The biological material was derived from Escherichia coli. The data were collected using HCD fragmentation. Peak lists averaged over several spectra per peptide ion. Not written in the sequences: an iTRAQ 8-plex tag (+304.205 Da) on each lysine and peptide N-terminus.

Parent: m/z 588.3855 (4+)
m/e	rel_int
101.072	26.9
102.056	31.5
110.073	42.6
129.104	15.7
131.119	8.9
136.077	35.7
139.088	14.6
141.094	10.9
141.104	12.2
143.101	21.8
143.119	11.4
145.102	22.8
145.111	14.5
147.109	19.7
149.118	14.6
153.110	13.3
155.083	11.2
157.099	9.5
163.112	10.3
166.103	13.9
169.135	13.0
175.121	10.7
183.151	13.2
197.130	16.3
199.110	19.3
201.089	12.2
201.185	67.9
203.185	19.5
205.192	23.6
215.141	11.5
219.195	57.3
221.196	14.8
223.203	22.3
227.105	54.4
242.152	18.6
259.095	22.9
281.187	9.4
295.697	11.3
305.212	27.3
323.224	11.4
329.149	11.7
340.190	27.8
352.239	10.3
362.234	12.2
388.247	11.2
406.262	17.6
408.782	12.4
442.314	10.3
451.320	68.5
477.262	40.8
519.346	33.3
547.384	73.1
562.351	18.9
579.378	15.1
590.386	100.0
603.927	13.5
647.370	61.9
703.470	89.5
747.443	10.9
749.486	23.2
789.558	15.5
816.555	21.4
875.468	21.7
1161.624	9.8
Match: TLALLQAELPLKK, 0.99
Modified residues: only the fixed ones | Molecular formula: C88[13C]21H192N25[15N]3O27 | Bond coverage: 9 of 12 | Taxon: Escherichia coli | Order not fixed by the main ion series: Q6-E8, P10-L11
Interpreted peaks:
451.320	y1
442.314	y2^2
547.384	y4^2
603.927	y5^2
406.262	b1
519.346	b2
590.386	b3
703.470	b4
816.555	b5
329.149	int QAE
340.190	int ELP
101.072	immonium Q
102.056	immonium E
305.212	tag ion